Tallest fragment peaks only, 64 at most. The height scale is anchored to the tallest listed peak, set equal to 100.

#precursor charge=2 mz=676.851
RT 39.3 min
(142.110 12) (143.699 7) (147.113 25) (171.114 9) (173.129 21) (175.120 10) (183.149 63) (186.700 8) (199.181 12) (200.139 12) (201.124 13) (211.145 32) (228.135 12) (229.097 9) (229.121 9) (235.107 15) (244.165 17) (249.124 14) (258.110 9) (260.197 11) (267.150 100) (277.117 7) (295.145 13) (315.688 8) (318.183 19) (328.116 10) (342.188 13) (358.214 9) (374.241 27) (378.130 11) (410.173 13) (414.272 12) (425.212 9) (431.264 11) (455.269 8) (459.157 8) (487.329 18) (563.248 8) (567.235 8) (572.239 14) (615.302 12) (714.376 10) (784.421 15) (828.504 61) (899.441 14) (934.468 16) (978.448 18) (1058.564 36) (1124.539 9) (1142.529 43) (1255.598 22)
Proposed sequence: FFDDPMLLNIK
Match confidence: very high, 99%
Also possible: none
Elemental formula: C64H97N13O17S; Backbone bonds with an ion: 7 of 10; Measured neutral mass: 1351.687 Da; Residues whose order the peaks leave open: P5-L7
Peak annotations: 147.113: y1 | 260.197: y2 | 267.150: a2 | 295.145: b2 | 328.116: internal DDP | 342.188: internal PML | 358.214: internal MLL | 374.241: y3 | 378.130: internal FDD | 410.173: b3 | 455.269: internal PMLL | 459.157: internal DDPM | 487.329: y4 | 828.504: y7 | 1058.564: y9

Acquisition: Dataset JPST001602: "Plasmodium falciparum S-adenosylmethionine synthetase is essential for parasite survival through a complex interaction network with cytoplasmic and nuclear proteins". Recorded for this sample: organism: Plasmodium falciparum; strain: NF54; extract: streptavidin pull-down of biotinylated proteins; method: nanoLC-MS/MS Orbitrap Exploris 480 DDA positive mode. The digest was prepared with trypsin. Ions fragmented via HCD.